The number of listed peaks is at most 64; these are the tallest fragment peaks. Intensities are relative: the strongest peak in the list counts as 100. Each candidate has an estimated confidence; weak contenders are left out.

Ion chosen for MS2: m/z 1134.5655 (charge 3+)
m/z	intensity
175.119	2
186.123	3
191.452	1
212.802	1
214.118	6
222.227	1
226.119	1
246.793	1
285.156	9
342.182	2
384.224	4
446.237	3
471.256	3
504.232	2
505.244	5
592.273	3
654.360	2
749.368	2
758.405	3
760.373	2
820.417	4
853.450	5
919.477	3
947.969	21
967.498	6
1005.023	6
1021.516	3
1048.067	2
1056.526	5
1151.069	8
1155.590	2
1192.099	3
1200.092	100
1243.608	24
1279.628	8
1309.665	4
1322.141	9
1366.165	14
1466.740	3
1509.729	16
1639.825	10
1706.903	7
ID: NVAVSSLSSASPPFYPSAPSSNVVHGIQVSMER (confidence 0.90)
PTMs: none
Calculated mass: 3400.6722 Da
Error: +0.7 ppm
Bonds covered: 15 of 32
Precursor neutral mass: 3400.675 Da
Peak annotations:
175.119	2	y(1)
186.123	3	a(2)
191.452	1	unknown
212.802	1	unknown
214.118	6	b(2)
222.227	1	unknown
226.119	1	unknown
246.793	1	unknown
285.156	9	b(3)
342.182	2	internal-PPF
384.224	4	b(4)
446.237	3	unknown
471.256	3	b(5)
504.232	2	unknown
505.244	5	internal-PPFY
592.273	3	internal-PFYPS
654.360	2	unknown
749.368	2	y(6)
758.405	3	b(8)
760.373	2	unknown
820.417	4	y(15) 2+
853.450	5	unknown
919.477	3	y(8)
947.969	21	y(18) 2+
967.498	6	unknown
1005.023	6	unknown
1021.516	3	unknown
1048.067	2	unknown
1056.526	5	y(9)
1151.069	8	unknown
1155.590	2	y(10)
1192.099	3	unknown
1200.092	100	y(22) 2+
1243.608	24	y(23) 2+
1279.628	8	unknown
1309.665	4	unknown
1322.141	9	unknown
1366.165	14	y(26) 2+
1466.740	3	unknown
1509.729	16	y(29) 2+
1639.825	10	y(15)
1706.903	7	unknown

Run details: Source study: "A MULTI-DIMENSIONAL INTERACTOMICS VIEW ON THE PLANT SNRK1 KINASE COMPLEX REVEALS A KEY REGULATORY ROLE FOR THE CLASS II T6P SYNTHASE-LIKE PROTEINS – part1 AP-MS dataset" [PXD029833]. Sample organism: Arabidopsis thaliana. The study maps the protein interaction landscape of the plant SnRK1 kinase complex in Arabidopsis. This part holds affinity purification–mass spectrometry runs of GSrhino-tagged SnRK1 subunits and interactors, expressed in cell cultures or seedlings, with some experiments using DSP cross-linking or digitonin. The sample was digested using trypsin.